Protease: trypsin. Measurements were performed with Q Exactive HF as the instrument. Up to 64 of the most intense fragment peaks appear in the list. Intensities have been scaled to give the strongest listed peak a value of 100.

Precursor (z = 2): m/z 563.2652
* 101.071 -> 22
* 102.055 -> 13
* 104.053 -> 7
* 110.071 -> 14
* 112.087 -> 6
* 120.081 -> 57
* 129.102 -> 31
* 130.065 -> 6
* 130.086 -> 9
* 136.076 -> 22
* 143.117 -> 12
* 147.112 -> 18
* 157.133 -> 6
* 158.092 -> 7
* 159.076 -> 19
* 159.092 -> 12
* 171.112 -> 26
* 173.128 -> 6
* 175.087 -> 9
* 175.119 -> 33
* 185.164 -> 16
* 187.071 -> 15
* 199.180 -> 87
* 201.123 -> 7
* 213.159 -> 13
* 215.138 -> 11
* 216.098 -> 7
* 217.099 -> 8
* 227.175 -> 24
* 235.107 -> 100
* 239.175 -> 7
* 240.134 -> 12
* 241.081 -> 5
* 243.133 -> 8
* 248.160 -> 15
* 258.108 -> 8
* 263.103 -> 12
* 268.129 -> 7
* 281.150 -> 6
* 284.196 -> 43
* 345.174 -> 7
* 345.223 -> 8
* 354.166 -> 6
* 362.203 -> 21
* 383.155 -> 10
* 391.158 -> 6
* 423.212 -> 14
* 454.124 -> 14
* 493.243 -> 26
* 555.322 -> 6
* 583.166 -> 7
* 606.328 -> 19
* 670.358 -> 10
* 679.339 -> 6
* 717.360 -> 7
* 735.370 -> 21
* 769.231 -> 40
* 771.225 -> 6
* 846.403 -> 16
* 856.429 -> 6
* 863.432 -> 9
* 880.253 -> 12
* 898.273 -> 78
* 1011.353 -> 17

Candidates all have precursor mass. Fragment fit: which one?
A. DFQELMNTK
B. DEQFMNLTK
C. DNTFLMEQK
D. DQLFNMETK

Option: A; peptide: DFQELMNTK.

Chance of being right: 0.99
Annotated peaks:
101.07 immonium Q
102.06 immonium E
104.05 immonium M
120.08 immonium F
129.10 y1-H2O
130.09 y1-NH3
147.11 y1
235.11 a2
248.16 y2
263.10 b2
345.17 y3-NH3
362.20 y3
391.16 b3
423.21 y7-H2O²⁺
493.24 y4
606.33 y5
717.36 y6-H2O
735.37 y6
846.40 y7-NH3
863.43 y7